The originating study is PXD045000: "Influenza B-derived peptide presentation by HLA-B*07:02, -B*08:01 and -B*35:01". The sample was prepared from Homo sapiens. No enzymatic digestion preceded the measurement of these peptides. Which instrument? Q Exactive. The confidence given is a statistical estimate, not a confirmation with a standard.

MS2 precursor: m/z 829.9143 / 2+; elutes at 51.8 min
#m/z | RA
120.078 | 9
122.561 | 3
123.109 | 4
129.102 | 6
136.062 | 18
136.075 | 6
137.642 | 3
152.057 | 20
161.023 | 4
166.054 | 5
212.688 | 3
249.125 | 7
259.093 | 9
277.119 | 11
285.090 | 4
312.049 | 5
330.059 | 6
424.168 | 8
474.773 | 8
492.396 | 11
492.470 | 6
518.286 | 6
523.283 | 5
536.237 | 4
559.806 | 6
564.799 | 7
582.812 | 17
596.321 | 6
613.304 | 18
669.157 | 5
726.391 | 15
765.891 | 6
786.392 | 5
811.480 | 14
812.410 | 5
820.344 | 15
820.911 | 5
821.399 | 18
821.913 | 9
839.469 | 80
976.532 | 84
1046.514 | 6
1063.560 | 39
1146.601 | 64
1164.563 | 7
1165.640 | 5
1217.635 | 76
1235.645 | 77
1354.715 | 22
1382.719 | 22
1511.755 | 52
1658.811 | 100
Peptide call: NNRLDLLHSTAFEE (secure, 99%)
Modified residues: none; Theoretical neutral mass: 1657.8060 Da; Mass error: +4.8 ppm; Share of listed intensity explained: 81%; From protein: Toll-like receptor 7 (TLR7, Q9NYK1); Location: 551-564; Species: Homo sapiens
Ions assigned: 120.078 immonium F, 249.125 FE-CO internal, 259.093 y2-H2O, 277.119 FE internal, 424.168 y3, 523.283 b9-H2O(2+), 582.812 b10(2+), 613.304 b5, 726.391 b6, 811.480 a7, 820.344 y7, 820.911 precursor-H2O(2+), 821.399 precursor-NH3(2+), 839.469 b7, 976.532 b8, 1046.514 y9, 1063.560 b9, 1146.601 b10-H2O, 1217.635 b11-H2O, 1235.645 b11, 1354.715 a12, 1382.719 b12, 1511.755 b13, 1658.811 precursor